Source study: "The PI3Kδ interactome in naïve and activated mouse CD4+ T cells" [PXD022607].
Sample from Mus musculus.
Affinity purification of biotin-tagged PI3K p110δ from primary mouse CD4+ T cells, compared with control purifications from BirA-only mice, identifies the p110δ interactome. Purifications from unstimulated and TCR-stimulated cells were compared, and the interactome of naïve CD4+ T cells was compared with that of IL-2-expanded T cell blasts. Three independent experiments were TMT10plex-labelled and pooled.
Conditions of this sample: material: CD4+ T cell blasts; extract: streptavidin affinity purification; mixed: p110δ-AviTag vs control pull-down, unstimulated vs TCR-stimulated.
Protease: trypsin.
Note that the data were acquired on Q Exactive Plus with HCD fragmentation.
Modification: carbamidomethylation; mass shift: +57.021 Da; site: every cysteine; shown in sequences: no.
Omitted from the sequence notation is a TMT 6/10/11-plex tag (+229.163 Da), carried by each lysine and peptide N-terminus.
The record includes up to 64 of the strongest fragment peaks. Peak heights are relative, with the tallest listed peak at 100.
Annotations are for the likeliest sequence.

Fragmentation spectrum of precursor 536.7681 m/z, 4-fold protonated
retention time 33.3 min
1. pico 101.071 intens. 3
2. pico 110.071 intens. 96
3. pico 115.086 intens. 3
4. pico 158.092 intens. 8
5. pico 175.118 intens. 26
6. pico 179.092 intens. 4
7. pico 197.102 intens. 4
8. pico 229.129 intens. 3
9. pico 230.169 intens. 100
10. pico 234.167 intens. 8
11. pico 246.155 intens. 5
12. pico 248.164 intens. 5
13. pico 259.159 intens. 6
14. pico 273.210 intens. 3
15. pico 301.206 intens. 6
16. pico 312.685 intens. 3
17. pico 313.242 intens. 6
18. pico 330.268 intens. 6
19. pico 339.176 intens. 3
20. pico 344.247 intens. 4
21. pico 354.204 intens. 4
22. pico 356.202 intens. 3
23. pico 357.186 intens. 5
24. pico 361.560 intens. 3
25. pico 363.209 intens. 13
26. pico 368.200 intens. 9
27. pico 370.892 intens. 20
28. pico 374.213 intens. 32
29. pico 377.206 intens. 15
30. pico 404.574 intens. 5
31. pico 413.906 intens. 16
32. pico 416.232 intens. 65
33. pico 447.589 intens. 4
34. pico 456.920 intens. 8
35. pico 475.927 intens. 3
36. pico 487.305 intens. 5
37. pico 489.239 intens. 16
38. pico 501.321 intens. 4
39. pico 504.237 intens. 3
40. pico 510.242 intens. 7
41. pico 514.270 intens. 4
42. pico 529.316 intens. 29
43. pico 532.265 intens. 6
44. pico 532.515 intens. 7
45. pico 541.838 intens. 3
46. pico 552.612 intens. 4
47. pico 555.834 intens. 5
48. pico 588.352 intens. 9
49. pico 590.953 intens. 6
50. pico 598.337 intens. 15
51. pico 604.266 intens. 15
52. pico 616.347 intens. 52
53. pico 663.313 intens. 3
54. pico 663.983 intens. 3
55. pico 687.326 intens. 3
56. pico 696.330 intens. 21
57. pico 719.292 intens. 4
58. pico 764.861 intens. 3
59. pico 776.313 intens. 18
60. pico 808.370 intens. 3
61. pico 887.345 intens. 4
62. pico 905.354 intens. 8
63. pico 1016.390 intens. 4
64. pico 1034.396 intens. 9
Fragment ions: {"y1+ +R": 175.118, "y2+ +A": 246.155, "y3+ +Q": 374.213, "y4+ +D": 489.239, "y5+ +D": 604.266, "y6+ +D": 719.292, "y7+ +G": 776.313, "y8+ +E": 905.354, "y9+ +E": 1034.396, "y10++ +K": 696.330, "y11++ +H": 764.861, "y11+++": 510.242, "y12++ +S": 808.370, "b1+ +A": 301.206, "b2+ +D": 416.232, "b3+ +L": 529.316, "b4+ +S": 616.347, "b5++ +H": 377.206, "b6++ +K": 555.834, "b6+++": 370.892, "b7+++ +E": 413.906, "b8+++ +E": 456.920, "b9+++ +G": 475.927, "b10+++ +D": 514.270, "b11+++ +D": 552.612, "b12+++ +D": 590.953, "y1-NH3+": 158.092, "y2-NH3+": 229.129, "y3-H2O+": 356.202, "y3-NH3+": 357.186, "y8-H2O+": 887.345, "y9-H2O+": 1016.390, "y10-H2O++": 687.326, "b4-H2O+": 598.337, "b5-H2O++": 368.200, "a1+": 273.210, "a3+": 501.321, "a4+": 588.352, "parent-H2O++++": 532.265, "parent-NH3++++": 532.515, "int KE": 487.305, "immonium Q": 101.071, "immonium H": 110.071, "intact tag": 230.169}
Assignment: ADLSHKEEGDDDQAR
Confidence: confident, 99%
Modifications: only the fixed ones
Theoretical neutral mass: 2143.0547 Da
Bond coverage: 14 of 14
Organism: Mus musculus